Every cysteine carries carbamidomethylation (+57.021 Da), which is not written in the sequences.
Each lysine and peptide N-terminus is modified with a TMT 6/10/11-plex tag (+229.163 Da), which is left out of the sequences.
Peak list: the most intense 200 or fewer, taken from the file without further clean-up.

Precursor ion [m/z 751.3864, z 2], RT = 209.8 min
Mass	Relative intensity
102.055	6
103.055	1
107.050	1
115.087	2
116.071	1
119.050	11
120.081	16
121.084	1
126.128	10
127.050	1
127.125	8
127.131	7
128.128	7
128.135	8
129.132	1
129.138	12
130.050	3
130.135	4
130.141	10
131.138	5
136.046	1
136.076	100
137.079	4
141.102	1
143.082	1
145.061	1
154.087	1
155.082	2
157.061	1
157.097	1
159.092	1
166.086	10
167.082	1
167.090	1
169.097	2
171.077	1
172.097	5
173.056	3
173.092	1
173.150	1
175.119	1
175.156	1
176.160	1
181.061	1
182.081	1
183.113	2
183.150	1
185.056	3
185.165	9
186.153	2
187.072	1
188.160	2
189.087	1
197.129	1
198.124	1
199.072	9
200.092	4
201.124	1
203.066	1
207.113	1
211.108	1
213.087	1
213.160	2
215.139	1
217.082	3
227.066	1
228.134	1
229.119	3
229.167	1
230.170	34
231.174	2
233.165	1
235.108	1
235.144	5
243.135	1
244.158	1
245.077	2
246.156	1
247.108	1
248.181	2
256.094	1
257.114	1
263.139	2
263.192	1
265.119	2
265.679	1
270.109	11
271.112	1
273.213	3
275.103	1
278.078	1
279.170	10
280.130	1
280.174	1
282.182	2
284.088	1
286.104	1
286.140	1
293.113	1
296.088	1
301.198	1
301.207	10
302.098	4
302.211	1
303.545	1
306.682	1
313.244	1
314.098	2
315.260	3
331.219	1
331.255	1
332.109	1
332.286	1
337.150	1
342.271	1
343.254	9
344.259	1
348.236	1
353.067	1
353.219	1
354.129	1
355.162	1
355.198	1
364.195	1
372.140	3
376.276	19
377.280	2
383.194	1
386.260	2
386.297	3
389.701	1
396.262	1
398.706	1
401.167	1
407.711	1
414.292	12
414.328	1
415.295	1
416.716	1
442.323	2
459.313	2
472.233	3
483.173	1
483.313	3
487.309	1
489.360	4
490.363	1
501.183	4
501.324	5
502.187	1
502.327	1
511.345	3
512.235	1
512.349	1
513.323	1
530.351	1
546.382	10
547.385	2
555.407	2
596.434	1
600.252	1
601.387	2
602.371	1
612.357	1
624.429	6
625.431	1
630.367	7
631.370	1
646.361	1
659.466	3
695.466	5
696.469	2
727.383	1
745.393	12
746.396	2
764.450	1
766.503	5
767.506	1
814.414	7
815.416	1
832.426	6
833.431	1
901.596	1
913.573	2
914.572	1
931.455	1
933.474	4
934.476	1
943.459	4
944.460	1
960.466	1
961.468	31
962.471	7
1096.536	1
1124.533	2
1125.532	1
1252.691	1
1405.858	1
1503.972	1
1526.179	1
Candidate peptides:
1. AISEDSEYVLF (confidence 0.99)
PTMs: only the fixed ones; Monoisotopic mass: 1500.7551 Da; Error: +2.1 ppm; Intensity explained: 67%; Residues whose order the peaks leave open: none
Fragment assignments: [(102.055, "Imm-E"), (120.081, "Imm-F"), (121.084, "Imm-F M+1"), (126.128, "tag reporter"), (127.125, "tag reporter"), (127.131, "tag reporter"), (128.128, "tag reporter"), (128.135, "tag reporter"), (129.132, "tag reporter"), (129.138, "tag reporter"), (130.135, "tag reporter"), (130.141, "tag reporter"), (131.138, "tag reporter"), (136.076, "Imm-Y"), (137.079, "Imm-Y M+1"), (166.086, "y1"), (167.090, "y1 M+1"), (183.113, "int. IS-H2O"), (185.056, "int. DS-H2O"), (185.165, "int. VL-CO"), (189.087, "int. SE-CO"), (199.072, "int. SE-H2O"), (201.124, "int. IS"), (203.066, "int. DS"), (213.160, "int. VL"), (217.082, "int. SE"), (227.066, "int. ED-H2O"), (230.170, "whole tag"), (231.174, "whole tag M+1"), (235.144, "int. YV-CO"), (245.077, "int. ED"), (263.139, "int. YV"), (265.119, "int. EY-CO"), (273.213, "a1"), (275.103, "int. EY-H2O"), (279.170, "y2"), (280.174, "y2 M+1"), (293.113, "int. EY"), (301.207, "b1"), (302.211, "b1 M+1"), (314.098, "int. SED-H2O"), (332.109, "int. SED"), (386.297, "a2"), (414.292, "b2"), (415.295, "b2 M+1"), (483.313, "b3-H2O"), (501.324, "b3"), (502.327, "b3 M+1"), (602.371, "a4"), (612.357, "b4-H2O"), (630.367, "b4"), (631.370, "b4 M+1"), (727.383, "b5-H2O"), (745.393, "b5"), (746.396, "b5 M+1"), (814.414, "b6-H2O"), (815.416, "b6-H2O M+1"), (832.426, "b6"), (833.431, "b6 M+1"), (933.474, "a7"), (934.476, "a7 M+1"), (943.459, "b7-H2O"), (944.460, "b7-H2O M+1"), (961.468, "b7"), (962.471, "b7 M+1"), (1096.536, "a8"), (1124.533, "b8"), (1125.532, "b8 M+1")]

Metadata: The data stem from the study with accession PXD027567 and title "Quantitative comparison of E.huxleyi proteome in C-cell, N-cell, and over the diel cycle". The sample was obtained from Emiliania huxleyi. Digestion was done with trypsin. The measurements used Q Exactive HF as the mass spectrometer and HCD for fragmentation.